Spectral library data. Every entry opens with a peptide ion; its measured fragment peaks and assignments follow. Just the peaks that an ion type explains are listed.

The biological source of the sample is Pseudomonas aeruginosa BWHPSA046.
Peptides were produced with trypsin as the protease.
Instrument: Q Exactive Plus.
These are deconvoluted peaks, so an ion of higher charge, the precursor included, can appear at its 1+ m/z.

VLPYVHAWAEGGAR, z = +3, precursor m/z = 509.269
110.072 : 0.433 <immonium H>
136.076 : 0.604 <immonium Y>
159.092 : 0.274 <immonium W>
175.118 : 0.375 <y1>
185.165 : 0.983 <a2>
213.160 : 0.311 <b2>
233.129 : 0.203 <int. PY-CO>
261.122 : 0.489 <int. PY>
360.197 : 0.292 <y4>
477.728 : 0.279 <y9++>
489.240 : 0.162 <y5>
527.261 : 0.220 <y10++>
560.278 : 0.510 <y6>
608.796 : 0.222 <y11++>
746.361 : 0.735 <y7>
817.391 : 1.000 <y8>
954.451 : 0.480 <y9>
1313.637 : 0.934 <y12>
Conf.: confident

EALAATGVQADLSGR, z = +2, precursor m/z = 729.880
175.120 : 0.389 <y1>
201.087 : 0.503 <b2>
296.161 : 0.494 <b3-H2O>
746.376 : 0.558 <y7>
902.463 : 0.851 <y9>
1003.508 : 1.000 <y10>
1074.546 : 0.509 <y11>
1145.592 : 0.328 <y12>
Conf.: confident

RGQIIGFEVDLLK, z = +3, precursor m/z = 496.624
120.081 : 0.446 <immonium F>
260.198 : 0.104 <y2>
277.119 : 0.055 <int. FE>
328.187 : 0.064 <int. VDL>
342.187 : 0.392 <b3>
344.142 : 0.037 <int. EVD>
373.282 : 0.103 <y3>
427.280 : 0.343 <a4>
455.272 : 1.000 <b4>
488.310 : 0.109 <y4>
568.354 : 0.089 <b5>
587.376 : 0.136 <y5>
625.378 : 0.312 <b6>
716.414 : 0.133 <y6>
920.505 : 0.499 <y8>
Conf.: confident

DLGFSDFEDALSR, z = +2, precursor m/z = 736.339
120.081 : 0.276 <immonium F>
175.119 : 0.080 <y1>
177.102 : 0.146 <int. GF-CO>
201.123 : 0.532 <a2>
203.067 : 0.011 <int. SD>
205.097 : 0.077 <int. GF>
229.118 : 0.332 <b2>
235.109 : 0.037 <int. FS>
262.151 : 0.066 <y2>
286.140 : 0.399 <b3>
292.129 : 0.027 <int. GFS>
350.137 : 0.020 <int. FSD>
375.236 : 0.035 <y3>
405.213 : 0.051 <a4>
407.155 : 0.017 <int. GFSD>
433.208 : 0.037 <b4>
446.272 : 0.159 <y4>
561.299 : 0.145 <y5>
672.328 : 0.011 <y6-H2O>
690.341 : 0.215 <y6>
837.410 : 0.320 <y7>
952.437 : 0.323 <y8>
1021.458 : 0.030 <y9-H2O>
1039.468 : 1.000 <y9>
1186.536 : 0.130 <y10>
1225.546 : 0.029 <y11-H2O>
1243.556 : 0.439 <y11>
Conf.: confident